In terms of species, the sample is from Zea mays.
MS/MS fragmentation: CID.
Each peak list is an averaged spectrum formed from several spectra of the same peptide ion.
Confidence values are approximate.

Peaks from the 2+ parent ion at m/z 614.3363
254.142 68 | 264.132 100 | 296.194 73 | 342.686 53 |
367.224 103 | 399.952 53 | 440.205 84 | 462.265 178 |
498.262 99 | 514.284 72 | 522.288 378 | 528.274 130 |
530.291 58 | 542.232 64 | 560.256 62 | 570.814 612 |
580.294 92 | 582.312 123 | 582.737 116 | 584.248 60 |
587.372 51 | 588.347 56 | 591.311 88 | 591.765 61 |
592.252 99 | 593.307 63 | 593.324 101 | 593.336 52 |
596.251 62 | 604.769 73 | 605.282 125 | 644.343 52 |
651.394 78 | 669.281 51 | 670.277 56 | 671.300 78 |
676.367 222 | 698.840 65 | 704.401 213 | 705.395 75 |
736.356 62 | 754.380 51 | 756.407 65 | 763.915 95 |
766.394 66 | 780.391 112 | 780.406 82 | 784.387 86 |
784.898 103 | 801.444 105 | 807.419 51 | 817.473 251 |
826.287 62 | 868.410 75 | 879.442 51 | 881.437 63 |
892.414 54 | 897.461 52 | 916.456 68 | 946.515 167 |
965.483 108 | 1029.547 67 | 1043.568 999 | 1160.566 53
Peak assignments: 462.265: y4, 591.311: y5 +E, 704.401: y6 +I, 817.473: y7 +L, 946.515: y8 +E, 1043.568: y9 +P, 522.288: y9^2, 570.814: y10^2 +P, 766.394: b7, 264.132: b3-H2O, 254.142: a3, 582.312: int PELIE, 705.395: y6 13C
Putative peptide: SPPELIEMALK [secure]
Chemical formula: C55H94N12O17S | Theoretical neutral mass: 1226.6581 Da | Intensity explained: 46% | Backbone bonds with an ion: 7 of 10 | Stretches of unproven order: M8-K11